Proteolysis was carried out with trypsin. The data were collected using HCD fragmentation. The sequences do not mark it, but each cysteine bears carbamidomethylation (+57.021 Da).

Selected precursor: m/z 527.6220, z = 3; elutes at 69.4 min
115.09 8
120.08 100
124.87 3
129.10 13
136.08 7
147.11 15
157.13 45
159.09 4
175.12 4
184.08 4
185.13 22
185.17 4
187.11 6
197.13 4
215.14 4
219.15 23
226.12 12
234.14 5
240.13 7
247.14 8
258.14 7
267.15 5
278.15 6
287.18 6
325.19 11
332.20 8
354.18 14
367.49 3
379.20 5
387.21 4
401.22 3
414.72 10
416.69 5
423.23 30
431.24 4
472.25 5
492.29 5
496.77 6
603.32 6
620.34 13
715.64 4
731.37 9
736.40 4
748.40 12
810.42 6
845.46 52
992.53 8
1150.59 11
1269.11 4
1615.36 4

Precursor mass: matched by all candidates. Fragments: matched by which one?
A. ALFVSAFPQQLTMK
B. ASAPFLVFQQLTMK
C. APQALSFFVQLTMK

ALFVSAFPQQLTMK, listed as A. Matched b and y ion counts: 14 for A, 6 for B and 5 for C.

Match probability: 99%
Peak labels: 120.08 [Imm-F] | 129.10 [y1-H2O] | 147.11 [y1] | 157.13 [a2] | 185.13 [b2] | 187.11 [int. VS] | 197.13 [int. LT-H2O] | 215.14 [int. LT] | 219.15 [int. FV-CO] | 226.12 [int. PQ] | 240.13 [int. VSA-H2O] | 247.14 [int. FV] | 258.14 [int. VSA] | 278.15 [y2] | 332.20 [b3] | 354.18 [int. PQQ] | 379.20 [y3] | 414.72 [y7-NH3^2+] | 423.23 [y7^2+] | 492.29 [y4] | 496.77 [y8^2+] | 603.32 [y5-NH3] | 620.34 [y5] | 731.37 [y6-NH3] | 736.40 [b7] | 748.40 [y6] | 845.46 [y7] | 992.53 [y8] | 1150.59 [y10]